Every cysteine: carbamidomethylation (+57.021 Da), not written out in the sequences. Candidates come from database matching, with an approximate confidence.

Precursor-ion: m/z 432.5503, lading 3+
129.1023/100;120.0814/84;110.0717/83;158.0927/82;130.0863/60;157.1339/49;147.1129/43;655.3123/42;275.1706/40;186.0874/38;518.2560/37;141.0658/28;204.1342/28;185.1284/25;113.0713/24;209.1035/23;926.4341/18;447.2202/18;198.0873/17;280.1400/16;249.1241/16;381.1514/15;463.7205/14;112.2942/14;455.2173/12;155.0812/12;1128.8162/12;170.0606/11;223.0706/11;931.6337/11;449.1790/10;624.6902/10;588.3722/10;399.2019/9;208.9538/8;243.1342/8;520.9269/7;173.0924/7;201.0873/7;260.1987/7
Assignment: NAAIEAAHAGDAGK
Assignment confidence: very high
Modified residues: none; Formula: C53H86N18O20; Precursor mass error: +1.9 ppm; Intensity explained: 71%; Backbone bonds with an ion: 9 of 13; Observed mass: 1294.629 Da
Peak labels: 147.1129 -> y1 | 204.1342 -> y2 | 275.1706 -> y3 | 447.2202 -> y5 | 518.2560 -> y6 | 655.3123 -> y7 | 399.2019 -> y9^2 | 926.4341 -> y10 | 463.7205 -> y10^2 | 186.0874 -> b2 | 129.1023 -> y1-H2O | 130.0863 -> y1-NH3 | 158.0927 -> a2 | 157.1339 -> internal-AI-CO | 173.0924 -> internal-EA-CO | 185.1284 -> internal-AI | 201.0873 -> internal-EA | 209.1035 -> internal-AH | 243.1342 -> internal-IE | 280.1400 -> internal-AAH | 381.1514 -> internal-HAGD | 110.0717 -> imm. H

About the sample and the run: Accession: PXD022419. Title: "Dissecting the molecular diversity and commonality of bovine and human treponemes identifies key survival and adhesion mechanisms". Experimental condition: organism: Treponema pedis; material: cell pellet. The digestion used trypsin. The mass spectrometer used for acquisition was Q Exactive.